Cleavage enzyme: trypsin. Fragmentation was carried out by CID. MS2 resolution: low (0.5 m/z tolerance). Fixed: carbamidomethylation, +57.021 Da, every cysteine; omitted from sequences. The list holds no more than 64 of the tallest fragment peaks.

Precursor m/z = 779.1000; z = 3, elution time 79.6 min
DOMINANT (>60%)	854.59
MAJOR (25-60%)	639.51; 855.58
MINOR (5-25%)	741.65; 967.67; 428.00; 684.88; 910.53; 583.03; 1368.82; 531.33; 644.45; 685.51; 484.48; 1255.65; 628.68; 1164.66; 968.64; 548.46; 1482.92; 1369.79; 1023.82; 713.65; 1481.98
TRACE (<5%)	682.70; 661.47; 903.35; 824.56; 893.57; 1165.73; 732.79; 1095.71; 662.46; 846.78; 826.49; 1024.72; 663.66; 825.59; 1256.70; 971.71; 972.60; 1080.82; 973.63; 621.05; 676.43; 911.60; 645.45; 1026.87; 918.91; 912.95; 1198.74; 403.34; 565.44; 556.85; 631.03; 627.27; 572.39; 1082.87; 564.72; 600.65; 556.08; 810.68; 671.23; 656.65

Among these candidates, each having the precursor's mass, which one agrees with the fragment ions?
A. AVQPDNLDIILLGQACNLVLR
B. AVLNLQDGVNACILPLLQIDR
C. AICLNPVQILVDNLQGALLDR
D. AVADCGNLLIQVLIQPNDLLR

Answer: B
Matched b and y ions per candidate: 11 for A, 21 for B, 4 for C and 7 for D.

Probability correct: 0.99
Peaks accounted for: 403.34 y3 | 428.00 y7^2+ | 484.48 y8^2+ | 531.33 y4 | 548.46 b11^2+ | 621.05 y10^2+ | 628.68 b12^2+ | 639.51 b6 | 644.45 y5 | 645.45 y5 M+1 | 656.65 y11^2+ | 684.88 b13^2+ | 713.65 y12^2+ | 741.65 b14^2+ | 854.59 y7 | 855.58 y7 M+1 | 893.57 b9-NH3 | 910.53 b9 | 911.60 b9 M+1 | 967.67 y8 | 968.64 y8 M+1 | 1023.82 b19^2+ | 1080.82 y9 | 1095.71 b11 | 1255.65 b12 | 1256.70 b12 M+1 | 1368.82 b13 | 1369.79 b13 M+1 | 1481.98 b14